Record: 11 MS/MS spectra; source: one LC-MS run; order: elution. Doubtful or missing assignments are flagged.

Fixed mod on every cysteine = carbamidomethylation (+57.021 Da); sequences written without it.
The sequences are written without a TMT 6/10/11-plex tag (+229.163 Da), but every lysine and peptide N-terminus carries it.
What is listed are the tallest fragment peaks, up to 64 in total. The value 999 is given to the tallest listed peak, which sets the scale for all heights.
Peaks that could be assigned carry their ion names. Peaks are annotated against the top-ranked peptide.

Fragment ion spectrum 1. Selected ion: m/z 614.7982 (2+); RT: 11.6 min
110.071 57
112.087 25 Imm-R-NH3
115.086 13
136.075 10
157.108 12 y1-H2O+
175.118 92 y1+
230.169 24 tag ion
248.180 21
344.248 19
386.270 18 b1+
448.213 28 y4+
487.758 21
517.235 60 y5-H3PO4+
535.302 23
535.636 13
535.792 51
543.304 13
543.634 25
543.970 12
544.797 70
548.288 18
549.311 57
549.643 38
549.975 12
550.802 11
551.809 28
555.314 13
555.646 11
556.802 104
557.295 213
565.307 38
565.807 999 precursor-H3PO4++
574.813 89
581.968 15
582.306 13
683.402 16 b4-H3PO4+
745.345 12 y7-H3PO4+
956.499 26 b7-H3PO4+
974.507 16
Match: RLDS(+79.97)SGER (95%)
Mods: phosphorylation on S4; Formula: C43[13C]4H83N15[15N]O20P; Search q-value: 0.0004; Neutral mass: 1227.582 Da

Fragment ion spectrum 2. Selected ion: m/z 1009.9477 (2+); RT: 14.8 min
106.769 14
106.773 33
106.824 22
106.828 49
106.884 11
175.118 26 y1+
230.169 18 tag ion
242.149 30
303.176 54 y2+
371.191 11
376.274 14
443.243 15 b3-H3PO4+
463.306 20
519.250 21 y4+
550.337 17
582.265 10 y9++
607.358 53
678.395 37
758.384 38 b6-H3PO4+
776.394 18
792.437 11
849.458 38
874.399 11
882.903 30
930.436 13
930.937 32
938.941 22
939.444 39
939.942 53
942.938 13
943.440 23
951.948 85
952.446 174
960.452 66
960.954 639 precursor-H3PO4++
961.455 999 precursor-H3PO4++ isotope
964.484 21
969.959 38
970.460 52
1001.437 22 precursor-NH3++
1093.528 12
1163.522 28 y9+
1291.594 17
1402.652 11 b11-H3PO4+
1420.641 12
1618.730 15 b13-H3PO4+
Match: S(+79.97)GSVTDTEREESEQR (50%); else SGS(+79.97)VTDTEREESEQR (30%); else SGSVT(+79.97)DTEREESEQR (10%)
Neutral mass: 2017.881 Da

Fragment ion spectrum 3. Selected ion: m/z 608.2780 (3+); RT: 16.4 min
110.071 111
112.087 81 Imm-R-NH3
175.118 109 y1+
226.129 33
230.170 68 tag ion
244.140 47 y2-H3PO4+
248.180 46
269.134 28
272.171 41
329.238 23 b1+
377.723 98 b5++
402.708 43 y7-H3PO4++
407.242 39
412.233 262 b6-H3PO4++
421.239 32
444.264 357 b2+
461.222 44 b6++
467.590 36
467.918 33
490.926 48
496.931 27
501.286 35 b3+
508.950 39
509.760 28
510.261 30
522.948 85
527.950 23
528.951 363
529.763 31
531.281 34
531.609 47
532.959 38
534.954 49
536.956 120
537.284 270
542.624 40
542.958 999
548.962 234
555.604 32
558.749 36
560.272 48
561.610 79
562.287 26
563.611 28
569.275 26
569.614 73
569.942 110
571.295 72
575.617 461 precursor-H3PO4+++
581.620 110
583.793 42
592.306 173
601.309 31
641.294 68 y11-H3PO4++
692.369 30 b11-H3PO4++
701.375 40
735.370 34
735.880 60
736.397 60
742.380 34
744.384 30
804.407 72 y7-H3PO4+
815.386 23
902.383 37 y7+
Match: VDGPRS(+79.97)PSYGRS(+79.97)R (95%)
Mods: phosphorylation on S6 and phosphorylation on S12; Formula: C67[13C]4H118N23[15N]O28P2; Neutral mass: 1821.812 Da

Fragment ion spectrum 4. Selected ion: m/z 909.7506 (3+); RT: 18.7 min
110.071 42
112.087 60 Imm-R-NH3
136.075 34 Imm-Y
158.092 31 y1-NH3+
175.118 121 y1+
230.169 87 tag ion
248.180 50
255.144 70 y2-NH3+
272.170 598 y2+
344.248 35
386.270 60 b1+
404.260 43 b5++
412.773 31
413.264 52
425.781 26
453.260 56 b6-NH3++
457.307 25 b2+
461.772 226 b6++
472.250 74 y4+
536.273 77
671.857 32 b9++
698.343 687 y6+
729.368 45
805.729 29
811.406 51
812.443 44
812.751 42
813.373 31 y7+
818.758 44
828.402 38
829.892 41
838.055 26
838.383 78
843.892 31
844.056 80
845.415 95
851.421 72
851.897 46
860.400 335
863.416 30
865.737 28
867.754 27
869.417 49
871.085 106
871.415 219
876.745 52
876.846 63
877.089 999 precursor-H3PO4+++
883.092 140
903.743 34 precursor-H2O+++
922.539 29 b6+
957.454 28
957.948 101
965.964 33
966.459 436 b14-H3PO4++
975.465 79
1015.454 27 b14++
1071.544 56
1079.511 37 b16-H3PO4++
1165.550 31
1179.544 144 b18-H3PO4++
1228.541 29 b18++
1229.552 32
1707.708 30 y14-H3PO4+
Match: RAPPRDYQENYQS(+79.97)DPEAEPR (99%)
Mods: phosphorylation on S13; Formula: C110[13C]4H173N33[15N]O42P; Neutral mass: 2726.230 Da

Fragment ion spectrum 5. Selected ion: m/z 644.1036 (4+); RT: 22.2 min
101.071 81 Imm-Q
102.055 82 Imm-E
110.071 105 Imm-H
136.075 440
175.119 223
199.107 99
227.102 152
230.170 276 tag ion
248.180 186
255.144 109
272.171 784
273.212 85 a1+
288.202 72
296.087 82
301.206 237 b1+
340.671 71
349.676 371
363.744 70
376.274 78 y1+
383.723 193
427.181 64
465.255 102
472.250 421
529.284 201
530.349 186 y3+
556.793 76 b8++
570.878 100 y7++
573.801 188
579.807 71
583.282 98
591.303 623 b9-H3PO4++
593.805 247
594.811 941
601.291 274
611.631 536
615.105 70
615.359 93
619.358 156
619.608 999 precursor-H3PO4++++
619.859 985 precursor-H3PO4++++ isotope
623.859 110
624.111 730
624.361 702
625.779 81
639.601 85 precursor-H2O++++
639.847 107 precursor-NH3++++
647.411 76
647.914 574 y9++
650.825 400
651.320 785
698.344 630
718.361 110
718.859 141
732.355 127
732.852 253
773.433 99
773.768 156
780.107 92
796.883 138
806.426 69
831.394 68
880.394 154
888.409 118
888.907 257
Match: AHGFQEGRS(+79.97)PGPVGKPGK (90%)
Mods: phosphorylation on S9; Formula: C103[13C]12H185N29[15N]3O32P; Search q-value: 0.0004; Neutral mass: 2572.385 Da

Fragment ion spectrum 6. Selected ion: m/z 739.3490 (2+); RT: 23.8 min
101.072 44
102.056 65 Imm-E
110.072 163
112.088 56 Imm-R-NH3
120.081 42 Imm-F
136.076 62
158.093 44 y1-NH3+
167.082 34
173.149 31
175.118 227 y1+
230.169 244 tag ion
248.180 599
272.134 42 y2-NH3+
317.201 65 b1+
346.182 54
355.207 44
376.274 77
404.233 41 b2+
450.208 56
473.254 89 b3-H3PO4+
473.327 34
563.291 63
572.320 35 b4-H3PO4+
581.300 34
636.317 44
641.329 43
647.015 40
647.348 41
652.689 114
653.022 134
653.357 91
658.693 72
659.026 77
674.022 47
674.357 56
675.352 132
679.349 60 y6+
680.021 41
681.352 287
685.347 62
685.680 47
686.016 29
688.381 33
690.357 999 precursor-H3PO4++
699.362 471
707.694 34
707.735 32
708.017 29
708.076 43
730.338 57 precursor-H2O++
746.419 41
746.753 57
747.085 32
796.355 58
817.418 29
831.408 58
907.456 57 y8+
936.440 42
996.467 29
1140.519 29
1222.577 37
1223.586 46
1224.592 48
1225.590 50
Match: SSS(+79.97)VEFTAANR (98%)
Mods: phosphorylation on S3; Formula: C56[13C]4H98N16[15N]O24P; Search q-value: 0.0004; Neutral mass: 1476.683 Da

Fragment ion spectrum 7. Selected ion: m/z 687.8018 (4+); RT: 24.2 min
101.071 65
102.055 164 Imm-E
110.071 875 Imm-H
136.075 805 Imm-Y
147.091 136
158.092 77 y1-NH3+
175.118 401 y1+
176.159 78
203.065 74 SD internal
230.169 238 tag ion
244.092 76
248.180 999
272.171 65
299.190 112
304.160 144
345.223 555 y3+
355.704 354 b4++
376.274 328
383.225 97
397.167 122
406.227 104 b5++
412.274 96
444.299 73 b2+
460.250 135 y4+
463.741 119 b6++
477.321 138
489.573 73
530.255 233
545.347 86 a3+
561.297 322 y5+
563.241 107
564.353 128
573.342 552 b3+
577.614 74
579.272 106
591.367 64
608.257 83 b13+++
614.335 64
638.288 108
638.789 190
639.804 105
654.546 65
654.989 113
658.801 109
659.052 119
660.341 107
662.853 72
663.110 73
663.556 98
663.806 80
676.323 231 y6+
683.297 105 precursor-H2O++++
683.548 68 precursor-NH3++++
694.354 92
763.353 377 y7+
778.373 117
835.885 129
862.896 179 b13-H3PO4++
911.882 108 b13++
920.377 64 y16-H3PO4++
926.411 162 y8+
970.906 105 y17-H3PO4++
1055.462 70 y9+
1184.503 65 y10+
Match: LTEHTDAERS(+79.97)DEEYSDTDGLR (95%)
Mods: phosphorylation on S10; Formula: C106[13C]4H172N30[15N]O49P; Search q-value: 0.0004; Neutral mass: 2747.178 Da

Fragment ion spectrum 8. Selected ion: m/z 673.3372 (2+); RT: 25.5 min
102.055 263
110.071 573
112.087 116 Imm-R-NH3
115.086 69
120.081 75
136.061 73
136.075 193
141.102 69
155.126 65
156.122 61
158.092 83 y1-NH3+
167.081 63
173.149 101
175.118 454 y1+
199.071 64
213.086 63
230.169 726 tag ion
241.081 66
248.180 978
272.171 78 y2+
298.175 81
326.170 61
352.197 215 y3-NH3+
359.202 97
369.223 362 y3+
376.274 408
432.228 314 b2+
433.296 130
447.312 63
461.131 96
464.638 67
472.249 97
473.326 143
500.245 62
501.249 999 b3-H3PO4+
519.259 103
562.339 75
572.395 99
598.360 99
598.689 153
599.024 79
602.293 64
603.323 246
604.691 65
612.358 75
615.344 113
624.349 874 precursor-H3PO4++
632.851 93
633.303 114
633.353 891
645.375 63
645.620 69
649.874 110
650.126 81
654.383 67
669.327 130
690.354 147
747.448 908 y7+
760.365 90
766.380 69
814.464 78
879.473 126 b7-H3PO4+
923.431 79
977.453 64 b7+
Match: SDS(+79.97)PPAIPPR (99%)
Mods: phosphorylation on S3; Formula: C53[13C]4H94N14[15N]O20P; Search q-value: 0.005; Neutral mass: 1344.660 Da

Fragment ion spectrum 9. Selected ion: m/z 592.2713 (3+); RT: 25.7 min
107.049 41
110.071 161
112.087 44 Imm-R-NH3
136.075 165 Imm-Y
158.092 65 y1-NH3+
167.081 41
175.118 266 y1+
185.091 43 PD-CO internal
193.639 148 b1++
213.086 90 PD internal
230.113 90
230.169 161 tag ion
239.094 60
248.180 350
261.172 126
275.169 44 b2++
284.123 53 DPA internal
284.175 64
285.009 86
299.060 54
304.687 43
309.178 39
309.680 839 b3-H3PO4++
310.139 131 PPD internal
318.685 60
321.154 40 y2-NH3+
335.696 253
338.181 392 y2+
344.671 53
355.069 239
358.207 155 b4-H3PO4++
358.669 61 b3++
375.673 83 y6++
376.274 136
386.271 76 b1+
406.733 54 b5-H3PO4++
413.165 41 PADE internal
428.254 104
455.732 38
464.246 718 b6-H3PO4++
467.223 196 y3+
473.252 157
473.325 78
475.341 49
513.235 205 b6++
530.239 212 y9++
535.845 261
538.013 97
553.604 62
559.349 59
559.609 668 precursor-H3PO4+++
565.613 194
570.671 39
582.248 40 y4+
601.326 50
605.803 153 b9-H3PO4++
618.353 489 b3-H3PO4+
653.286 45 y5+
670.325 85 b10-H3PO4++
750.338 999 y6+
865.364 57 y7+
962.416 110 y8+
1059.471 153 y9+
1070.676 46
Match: RYS(+79.97)PPDPADEYR (99%)
Mods: phosphorylation on S3; Formula: C72[13C]4H113N19[15N]O27P; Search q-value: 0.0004; Neutral mass: 1773.792 Da

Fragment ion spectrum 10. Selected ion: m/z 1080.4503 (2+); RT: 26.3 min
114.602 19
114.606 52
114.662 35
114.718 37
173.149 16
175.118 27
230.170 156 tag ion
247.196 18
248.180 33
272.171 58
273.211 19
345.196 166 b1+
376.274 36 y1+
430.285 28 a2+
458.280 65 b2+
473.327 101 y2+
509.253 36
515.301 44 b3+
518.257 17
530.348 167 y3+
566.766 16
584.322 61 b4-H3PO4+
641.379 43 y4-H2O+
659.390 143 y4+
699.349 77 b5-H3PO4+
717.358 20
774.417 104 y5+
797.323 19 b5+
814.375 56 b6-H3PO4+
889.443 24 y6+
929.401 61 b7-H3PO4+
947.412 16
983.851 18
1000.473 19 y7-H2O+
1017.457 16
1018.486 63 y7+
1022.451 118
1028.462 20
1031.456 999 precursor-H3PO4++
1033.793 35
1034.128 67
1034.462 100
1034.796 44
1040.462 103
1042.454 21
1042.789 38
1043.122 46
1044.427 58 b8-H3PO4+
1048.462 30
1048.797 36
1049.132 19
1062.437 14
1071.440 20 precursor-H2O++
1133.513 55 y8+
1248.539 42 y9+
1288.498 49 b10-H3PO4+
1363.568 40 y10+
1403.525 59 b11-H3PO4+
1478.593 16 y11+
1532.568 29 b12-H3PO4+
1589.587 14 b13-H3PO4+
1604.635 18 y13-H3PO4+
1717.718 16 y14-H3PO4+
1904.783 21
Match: DLGS(+79.97)DDDDEDDEGPK (99%)
Mods: phosphorylation on S4; Formula: C78[13C]8H133N18[15N]2O42P; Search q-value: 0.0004; Neutral mass: 2158.886 Da

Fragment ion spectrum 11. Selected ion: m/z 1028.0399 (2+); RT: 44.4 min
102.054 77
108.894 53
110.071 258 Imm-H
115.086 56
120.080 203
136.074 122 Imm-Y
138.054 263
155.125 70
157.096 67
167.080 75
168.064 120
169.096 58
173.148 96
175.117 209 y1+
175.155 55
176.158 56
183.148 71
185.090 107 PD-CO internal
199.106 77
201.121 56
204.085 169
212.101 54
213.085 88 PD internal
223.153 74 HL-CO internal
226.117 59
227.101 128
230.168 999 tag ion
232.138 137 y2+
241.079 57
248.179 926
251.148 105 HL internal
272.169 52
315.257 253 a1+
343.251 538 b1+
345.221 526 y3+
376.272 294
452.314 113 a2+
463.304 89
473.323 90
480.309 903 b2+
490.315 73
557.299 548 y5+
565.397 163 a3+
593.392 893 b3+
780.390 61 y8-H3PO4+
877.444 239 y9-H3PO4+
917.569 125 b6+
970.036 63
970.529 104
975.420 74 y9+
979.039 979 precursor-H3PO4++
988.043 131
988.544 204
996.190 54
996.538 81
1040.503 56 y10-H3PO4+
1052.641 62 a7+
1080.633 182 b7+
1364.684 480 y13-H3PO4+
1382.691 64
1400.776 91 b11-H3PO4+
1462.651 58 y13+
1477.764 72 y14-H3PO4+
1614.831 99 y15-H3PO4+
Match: IHLPLNYPPGS(+79.97)PDLGR (99%)
Mods: phosphorylation on S11; Formula: C88[13C]4H145N23[15N]O27P; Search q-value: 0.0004; Neutral mass: 2054.065 Da

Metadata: Species sampled: Danio rerio. Digestion protease: trypsin. Instrument: Q Exactive Plus; fragmentation: HCD.